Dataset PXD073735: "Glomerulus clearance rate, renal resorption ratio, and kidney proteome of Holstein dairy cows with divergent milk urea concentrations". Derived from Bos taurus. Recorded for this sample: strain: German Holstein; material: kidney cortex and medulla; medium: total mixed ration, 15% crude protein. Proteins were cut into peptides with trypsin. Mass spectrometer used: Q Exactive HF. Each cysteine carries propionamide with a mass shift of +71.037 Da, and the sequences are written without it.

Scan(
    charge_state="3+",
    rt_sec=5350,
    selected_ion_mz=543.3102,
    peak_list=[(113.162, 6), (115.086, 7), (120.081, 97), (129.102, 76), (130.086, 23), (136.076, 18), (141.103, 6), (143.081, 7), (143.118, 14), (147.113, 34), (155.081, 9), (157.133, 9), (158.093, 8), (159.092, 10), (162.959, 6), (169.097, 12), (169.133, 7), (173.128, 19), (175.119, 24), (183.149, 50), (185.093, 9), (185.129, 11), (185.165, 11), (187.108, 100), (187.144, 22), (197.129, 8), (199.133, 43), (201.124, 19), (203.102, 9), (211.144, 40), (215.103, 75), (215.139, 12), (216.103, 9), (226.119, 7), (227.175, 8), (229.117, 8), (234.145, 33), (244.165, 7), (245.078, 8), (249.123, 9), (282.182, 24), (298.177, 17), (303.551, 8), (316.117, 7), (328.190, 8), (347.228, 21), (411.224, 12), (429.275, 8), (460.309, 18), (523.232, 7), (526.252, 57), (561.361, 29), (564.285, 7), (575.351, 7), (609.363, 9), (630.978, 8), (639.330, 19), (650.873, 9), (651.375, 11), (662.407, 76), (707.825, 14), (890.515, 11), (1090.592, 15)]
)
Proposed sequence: DVLPLAEDITTILSK, probability 0.99
Formula: C73H126N16O25
Error: +0.5 ppm
Bonds covered: 11 of 14
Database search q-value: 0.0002
Peptide ends: one end was not made by the enzyme
Residues the ladder does not order: D1-V2, P4-L5, D8-I9
Marked peaks: {"129.102": "y1-H2O", "130.086": "y1-NH3", "147.113": "y1", "187.108": "a2", "215.103": "b2", "234.145": "y2", "282.182": "internal-PLA", "328.190": "b3", "347.228": "y3", "411.224": "internal-PLAE", "460.309": "y4", "526.252": "internal-PLAED", "561.361": "y5", "609.363": "b6", "639.330": "internal-PLAEDI", "650.873": "y12++", "651.375": "y12++ isotope", "662.407": "y6", "890.515": "y8", "1090.592": "y10"}